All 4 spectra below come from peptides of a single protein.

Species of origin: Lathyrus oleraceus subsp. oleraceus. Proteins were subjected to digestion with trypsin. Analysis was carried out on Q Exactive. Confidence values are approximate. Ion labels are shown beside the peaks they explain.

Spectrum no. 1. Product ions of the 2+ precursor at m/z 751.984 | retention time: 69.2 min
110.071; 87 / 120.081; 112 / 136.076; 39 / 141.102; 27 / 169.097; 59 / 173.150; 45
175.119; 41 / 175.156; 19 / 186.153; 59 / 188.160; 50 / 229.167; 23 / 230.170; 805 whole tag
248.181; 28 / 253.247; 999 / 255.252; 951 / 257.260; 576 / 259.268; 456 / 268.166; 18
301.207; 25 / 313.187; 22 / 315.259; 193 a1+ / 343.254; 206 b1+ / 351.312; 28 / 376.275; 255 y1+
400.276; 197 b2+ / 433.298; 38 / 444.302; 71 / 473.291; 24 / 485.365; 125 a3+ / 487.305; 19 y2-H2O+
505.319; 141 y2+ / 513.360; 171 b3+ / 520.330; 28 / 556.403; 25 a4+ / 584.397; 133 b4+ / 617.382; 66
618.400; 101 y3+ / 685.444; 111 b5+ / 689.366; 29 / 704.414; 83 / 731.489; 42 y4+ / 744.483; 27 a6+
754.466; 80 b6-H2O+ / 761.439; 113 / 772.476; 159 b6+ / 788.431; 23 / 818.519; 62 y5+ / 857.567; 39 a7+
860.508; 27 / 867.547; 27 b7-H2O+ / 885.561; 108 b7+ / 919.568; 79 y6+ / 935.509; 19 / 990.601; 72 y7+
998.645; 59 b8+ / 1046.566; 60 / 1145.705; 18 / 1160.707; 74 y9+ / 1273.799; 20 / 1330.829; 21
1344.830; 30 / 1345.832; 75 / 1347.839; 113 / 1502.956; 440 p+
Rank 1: [+229.1629]-LGLATSLIEK[+229.1629]
Est. probability: 0.99
Probably mixed in: [+229.1629]-LTPYGVADFSPAVSPSGK[+229.1629]/3 at m/z 751.09, with y2+ 433.298, b2+ 444.302, y3+ 520.330, y4+ 617.382, b4+ 704.414, b5+ 761.439, b6+ 860.508, b8+ 1046.566

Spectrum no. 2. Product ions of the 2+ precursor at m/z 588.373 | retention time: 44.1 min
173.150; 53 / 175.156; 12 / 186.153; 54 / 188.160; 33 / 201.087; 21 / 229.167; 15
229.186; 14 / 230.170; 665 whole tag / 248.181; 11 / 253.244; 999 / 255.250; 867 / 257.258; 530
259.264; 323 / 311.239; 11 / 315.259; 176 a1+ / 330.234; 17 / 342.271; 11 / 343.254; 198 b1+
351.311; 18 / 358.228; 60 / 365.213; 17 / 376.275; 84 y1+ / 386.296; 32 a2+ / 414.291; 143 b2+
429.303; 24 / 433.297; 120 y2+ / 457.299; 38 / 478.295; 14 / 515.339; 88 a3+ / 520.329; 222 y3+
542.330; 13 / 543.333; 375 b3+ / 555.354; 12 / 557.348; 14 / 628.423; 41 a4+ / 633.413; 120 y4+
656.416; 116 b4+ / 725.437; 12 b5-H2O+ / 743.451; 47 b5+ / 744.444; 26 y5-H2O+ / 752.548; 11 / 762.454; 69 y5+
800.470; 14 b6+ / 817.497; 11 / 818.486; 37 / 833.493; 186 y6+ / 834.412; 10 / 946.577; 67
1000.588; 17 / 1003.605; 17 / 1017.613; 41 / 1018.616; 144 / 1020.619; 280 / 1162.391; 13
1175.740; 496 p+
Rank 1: [+229.1629]-LAEISGK[+229.1629]
Est. probability: 0.99

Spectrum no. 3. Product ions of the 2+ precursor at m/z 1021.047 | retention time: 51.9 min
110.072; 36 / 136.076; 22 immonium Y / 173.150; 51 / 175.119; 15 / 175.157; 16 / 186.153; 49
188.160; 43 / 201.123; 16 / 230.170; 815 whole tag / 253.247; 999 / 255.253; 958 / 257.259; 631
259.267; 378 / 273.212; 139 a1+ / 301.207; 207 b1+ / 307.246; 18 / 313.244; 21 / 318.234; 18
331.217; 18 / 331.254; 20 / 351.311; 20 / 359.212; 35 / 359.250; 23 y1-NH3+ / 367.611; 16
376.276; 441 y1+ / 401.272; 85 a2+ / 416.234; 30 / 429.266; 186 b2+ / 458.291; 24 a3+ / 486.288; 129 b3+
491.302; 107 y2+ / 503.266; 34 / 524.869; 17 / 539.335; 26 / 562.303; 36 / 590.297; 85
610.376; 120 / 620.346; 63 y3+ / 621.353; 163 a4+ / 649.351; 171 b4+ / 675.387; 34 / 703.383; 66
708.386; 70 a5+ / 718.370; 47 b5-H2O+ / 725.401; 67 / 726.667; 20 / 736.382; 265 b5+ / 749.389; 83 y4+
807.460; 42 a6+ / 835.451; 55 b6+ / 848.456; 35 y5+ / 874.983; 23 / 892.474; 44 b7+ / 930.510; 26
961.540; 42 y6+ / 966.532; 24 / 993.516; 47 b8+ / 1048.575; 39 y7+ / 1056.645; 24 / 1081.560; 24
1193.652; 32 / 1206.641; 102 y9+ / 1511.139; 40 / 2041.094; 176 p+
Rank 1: [+229.1629]-AQGYSVGTSLVEEDK[+229.1629]
Est. probability: 0.99

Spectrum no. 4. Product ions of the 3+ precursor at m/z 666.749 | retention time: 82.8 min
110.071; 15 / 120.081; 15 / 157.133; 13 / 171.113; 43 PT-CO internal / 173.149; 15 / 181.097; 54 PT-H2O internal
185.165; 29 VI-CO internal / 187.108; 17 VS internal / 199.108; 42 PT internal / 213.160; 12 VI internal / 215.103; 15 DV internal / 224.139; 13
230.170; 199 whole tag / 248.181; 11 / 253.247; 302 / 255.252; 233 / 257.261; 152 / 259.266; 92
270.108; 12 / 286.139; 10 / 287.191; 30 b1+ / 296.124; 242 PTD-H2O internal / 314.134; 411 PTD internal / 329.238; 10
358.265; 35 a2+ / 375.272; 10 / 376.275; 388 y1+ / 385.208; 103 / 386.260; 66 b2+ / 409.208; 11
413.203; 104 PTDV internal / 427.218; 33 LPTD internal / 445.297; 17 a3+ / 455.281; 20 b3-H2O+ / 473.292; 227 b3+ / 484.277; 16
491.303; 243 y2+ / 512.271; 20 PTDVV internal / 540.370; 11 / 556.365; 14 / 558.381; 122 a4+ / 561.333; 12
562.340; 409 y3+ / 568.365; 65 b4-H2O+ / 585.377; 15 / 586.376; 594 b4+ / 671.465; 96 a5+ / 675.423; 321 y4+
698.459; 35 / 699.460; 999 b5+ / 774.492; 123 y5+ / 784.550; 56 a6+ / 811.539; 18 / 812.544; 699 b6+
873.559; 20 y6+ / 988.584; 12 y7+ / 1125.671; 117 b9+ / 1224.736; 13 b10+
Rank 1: [+229.1629]-GVSLLLPTDVVIADK[+229.1629]
Est. probability: 0.99

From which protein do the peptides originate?
Phosphoglycerate kinase (KIW84_010284, A0A9D5BBA5, Pisum sativum).

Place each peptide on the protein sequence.
AQGYSVGTSLVEEDK (327-341), LGLATSLIEK (342-351), GVSLLLPTDVVIADK (356-370), LAEISGK (437-443).

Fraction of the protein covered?
9% of the protein: 47 of 495 residues.